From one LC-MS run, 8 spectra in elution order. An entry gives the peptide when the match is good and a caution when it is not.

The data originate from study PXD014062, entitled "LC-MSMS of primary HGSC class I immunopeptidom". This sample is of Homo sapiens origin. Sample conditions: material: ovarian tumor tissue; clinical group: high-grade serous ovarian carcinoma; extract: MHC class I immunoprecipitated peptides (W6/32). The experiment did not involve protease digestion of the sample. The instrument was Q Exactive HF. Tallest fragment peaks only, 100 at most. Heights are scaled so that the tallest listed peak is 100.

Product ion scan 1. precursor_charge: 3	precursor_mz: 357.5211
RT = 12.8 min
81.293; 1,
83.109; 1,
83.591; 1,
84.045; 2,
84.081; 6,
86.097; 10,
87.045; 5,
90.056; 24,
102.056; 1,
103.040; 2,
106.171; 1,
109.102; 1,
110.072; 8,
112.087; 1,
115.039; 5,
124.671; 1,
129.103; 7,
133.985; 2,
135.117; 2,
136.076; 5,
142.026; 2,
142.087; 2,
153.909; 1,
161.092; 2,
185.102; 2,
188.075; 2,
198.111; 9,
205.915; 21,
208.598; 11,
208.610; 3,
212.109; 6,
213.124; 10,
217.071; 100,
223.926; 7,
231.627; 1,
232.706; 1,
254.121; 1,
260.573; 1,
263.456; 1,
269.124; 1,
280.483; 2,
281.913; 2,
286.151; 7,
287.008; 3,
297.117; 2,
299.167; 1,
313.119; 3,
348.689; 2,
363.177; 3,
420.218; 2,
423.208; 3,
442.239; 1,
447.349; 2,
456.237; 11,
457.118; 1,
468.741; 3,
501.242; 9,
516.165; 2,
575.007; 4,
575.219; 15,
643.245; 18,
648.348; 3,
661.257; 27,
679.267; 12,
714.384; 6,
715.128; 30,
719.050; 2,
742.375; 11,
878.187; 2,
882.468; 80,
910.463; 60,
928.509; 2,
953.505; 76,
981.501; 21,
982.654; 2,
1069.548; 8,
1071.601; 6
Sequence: REHYRPAAA [99%]
Monoisotopic mass: 1069.5417 Da; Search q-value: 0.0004; Order not shown by the fragments: R1-E2, Y4-R5
Peak labels: imm. E-H2O (84.045), y1 (90.056), imm. E (102.056), imm. H (110.072), imm. R-NH3 (112.087), imm. Y (136.076), y2 (161.092), b3++ (212.109), b2-NH3 (269.124), b2 (286.151), b5-NH3++ (363.177), b6++ (420.218), b3 (423.208), y6 (648.348), a5 (714.384), b5 (742.375), a7 (882.468), b7 (910.463), a8 (953.505), b8 (981.501)

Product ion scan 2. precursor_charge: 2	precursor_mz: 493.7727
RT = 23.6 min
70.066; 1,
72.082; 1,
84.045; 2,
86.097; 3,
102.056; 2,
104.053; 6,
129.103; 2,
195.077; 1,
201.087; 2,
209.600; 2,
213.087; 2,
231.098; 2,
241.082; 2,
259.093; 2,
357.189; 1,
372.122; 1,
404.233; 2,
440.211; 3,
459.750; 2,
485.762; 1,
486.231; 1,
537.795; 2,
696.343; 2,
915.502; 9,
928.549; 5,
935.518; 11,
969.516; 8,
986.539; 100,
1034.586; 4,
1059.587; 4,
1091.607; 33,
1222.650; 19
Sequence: REAEARLAA [90%]
Monoisotopic mass: 985.5305 Da; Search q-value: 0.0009; Order not shown by the fragments: R1-A3, A5-A9
Peak labels: imm. E-H2O (84.045), imm. L/I (86.097), imm. E (102.056), b3 (357.189), b4 (486.231), b6-NH3 (696.343), p (986.539)

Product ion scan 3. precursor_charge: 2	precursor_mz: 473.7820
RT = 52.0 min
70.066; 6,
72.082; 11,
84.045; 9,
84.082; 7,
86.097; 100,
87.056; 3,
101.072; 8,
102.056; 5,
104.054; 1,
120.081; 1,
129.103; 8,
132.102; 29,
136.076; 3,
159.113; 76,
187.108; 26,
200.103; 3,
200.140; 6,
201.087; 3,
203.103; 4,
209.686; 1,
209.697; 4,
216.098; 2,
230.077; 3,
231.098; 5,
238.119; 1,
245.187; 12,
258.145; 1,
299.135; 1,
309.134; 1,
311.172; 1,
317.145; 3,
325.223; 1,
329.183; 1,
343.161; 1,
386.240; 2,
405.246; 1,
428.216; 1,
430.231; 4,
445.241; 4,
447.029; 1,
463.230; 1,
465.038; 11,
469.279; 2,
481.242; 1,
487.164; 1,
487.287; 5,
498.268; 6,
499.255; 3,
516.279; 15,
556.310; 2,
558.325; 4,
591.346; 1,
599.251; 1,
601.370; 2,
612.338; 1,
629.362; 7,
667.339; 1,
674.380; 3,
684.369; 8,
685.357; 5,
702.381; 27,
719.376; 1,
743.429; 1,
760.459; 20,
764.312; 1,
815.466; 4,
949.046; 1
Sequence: SVAKTSQLL [99%]
Monoisotopic mass: 945.5495 Da; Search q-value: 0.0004; Order not shown by the fragments: S1-V2, S6-Q7
Peak labels: imm. V (72.082), imm. Q-NH3 (84.045), imm. K-NH3 (84.082), imm. L/I (86.097), imm. Q (101.072), y1 (132.102), a2 (159.113), b2 (187.108), int AK (200.140), int SQ (216.098), y2 (245.187), b3 (258.145), int TSQ-H2O (299.135), int SQL-H2O (311.172), int TSQ (317.145), int SQL (329.183), b4 (386.240), int TSQL (430.231), int KTSQ (445.241), b5-H2O (469.279), b5 (487.287), b6-H2O (556.310), a7 (674.380), b7-H2O (684.369), b7-NH3 (685.357), b7 (702.381), y7-NH3 (743.429), y7 (760.459), b8 (815.466)

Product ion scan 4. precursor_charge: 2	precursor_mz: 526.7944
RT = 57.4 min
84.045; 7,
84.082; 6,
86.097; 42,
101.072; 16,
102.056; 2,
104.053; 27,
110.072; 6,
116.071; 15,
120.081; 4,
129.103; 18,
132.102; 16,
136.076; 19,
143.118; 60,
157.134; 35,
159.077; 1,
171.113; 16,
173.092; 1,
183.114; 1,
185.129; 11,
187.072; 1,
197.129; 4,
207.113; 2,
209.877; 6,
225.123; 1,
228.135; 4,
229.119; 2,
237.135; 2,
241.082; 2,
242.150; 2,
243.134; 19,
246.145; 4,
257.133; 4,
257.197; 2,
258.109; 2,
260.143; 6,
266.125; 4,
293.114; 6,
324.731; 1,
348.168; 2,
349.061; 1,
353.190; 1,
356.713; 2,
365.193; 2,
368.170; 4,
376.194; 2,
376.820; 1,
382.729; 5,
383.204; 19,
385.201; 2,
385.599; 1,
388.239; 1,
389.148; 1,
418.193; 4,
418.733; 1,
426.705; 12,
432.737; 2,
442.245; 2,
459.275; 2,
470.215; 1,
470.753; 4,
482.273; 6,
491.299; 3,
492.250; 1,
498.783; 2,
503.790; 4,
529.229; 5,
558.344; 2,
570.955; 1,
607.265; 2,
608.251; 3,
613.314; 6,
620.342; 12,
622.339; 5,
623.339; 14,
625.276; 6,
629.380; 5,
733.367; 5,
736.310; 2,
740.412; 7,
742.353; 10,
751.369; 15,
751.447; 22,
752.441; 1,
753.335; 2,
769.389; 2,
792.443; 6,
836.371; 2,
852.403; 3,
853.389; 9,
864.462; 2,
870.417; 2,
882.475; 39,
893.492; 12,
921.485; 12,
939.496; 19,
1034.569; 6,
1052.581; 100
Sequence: GLMKKAYEL [75%]; GIMKKAYEL [25%]
Peak labels (best match): imm. E-H2O (84.045), imm. K-NH3 (84.082), imm. L/I (86.097), imm. E (102.056), imm. M (104.053), y1 (132.102), imm. Y (136.076), a2 (143.118), b2 (171.113), b4-NH3++ (207.113), y2-H2O (243.134), int MKK (388.239), y7-H2O++ (432.737), int MKKA (459.275), int KKAY (491.299), b5 (558.344), y5 (623.339), b6 (629.380), b7 (792.443), y7-H2O (864.462), y7 (882.475), a8 (893.492), b8 (921.485), p (1052.581)
Probably co-isolated: ALQEMVHQV [z=2] - b2 (185.129), y2 (246.145), y3 (383.204), y4 (482.273), y5 (613.314), y6 (742.353), y7 (870.417)

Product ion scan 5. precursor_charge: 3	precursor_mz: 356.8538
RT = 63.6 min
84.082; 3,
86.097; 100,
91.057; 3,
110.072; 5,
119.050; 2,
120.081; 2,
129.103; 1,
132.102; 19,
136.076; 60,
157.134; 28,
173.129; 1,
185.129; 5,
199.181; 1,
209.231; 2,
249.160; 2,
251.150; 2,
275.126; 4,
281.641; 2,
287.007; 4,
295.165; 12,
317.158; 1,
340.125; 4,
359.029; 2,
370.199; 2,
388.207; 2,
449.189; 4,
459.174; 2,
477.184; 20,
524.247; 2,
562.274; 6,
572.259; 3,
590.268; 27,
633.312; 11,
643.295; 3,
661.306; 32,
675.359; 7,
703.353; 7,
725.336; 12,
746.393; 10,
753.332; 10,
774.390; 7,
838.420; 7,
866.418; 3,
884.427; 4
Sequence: ALSDHHIYL [99%]
Monoisotopic mass: 1067.5400 Da; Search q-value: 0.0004; Order not shown by the fragments: A1-L2, S3-H5
Peak labels: imm. L/I (86.097), imm. H (110.072), y1 (132.102), imm. Y (136.076), a2 (157.134), b2 (185.129), int HI (251.150), int HH (275.126), y2 (295.165), int SDH (340.125), int HHI (388.207), int SDHH (477.184), b5 (524.247), a6 (633.312), b6-H2O (643.295), b6 (661.306), a7 (746.393), b7 (774.390), y7-H2O (866.418), y7 (884.427)

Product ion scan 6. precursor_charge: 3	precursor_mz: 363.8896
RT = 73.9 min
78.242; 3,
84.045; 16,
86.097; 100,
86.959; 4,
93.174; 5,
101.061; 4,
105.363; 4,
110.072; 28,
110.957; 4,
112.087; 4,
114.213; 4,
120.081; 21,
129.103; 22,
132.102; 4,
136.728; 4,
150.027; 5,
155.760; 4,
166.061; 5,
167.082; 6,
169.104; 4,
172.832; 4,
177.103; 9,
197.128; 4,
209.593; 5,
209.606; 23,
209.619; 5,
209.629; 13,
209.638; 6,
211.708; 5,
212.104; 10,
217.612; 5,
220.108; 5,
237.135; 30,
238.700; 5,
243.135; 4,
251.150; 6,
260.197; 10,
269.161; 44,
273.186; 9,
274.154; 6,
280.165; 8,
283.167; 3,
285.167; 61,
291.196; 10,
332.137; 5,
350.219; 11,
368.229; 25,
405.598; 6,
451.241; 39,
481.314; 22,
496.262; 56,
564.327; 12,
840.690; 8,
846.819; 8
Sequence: RQPNILVHL [99%]
Monoisotopic mass: 1088.6455 Da; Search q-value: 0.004; Order not shown by the fragments: R1-Q2, P3-N4
Peak labels: imm. Q-NH3 (84.045), imm. L/I (86.097), imm. H (110.072), imm. R-NH3 (112.087), y1 (132.102), int PN (212.104), int VH (237.135), y2-H2O (251.150), y2 (269.161), b2 (285.167), y3-H2O (350.219), y3 (368.229), y4 (481.314), b4 (496.262)

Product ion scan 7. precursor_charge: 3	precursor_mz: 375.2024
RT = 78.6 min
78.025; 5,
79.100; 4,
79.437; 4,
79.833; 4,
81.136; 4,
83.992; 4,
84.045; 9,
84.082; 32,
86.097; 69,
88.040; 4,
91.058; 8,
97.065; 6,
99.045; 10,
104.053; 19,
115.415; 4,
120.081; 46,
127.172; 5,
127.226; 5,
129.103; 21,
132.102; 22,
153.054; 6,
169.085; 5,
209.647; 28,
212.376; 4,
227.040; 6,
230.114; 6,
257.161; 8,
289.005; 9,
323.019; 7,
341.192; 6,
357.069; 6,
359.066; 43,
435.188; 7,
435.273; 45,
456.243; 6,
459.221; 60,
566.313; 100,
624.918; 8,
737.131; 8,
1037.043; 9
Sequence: KQSDVMRFL [99%]
Monoisotopic mass: 1122.5856 Da; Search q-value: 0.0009; Order not shown by the fragments: K1-Q2, S3-D4, R7-F8
Peak labels: imm. Q-NH3 (84.045), imm. K-NH3 (84.082), imm. L/I (86.097), imm. D (88.040), imm. M (104.053), b2-H2O++ (120.081), y1 (132.102), b4++ (230.114), b2 (257.161), y3 (435.273), b4 (459.221), y4 (566.313)

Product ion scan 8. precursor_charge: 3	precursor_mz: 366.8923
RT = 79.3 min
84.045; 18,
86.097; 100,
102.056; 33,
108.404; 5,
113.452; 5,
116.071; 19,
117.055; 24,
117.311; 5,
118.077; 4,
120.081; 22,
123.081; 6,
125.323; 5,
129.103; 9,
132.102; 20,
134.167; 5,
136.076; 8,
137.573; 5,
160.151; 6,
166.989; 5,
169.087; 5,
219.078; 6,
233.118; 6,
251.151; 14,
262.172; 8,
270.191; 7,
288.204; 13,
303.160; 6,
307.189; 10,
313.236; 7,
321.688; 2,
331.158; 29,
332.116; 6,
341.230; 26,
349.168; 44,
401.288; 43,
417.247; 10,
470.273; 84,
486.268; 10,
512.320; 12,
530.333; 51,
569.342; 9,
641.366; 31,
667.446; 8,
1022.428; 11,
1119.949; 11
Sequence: RLAEVELRL [99%]
Monoisotopic mass: 1097.6557 Da; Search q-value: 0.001; Order not shown by the fragments: R1-L2
Peak labels: imm. E-H2O (84.045), imm. L/I (86.097), imm. E (102.056), y1 (132.102), b2 (270.191), y2 (288.204), a3 (313.236), b3 (341.230), y3 (401.288), b4 (470.273), y4-H2O (512.320), y4 (530.333), b5 (569.342)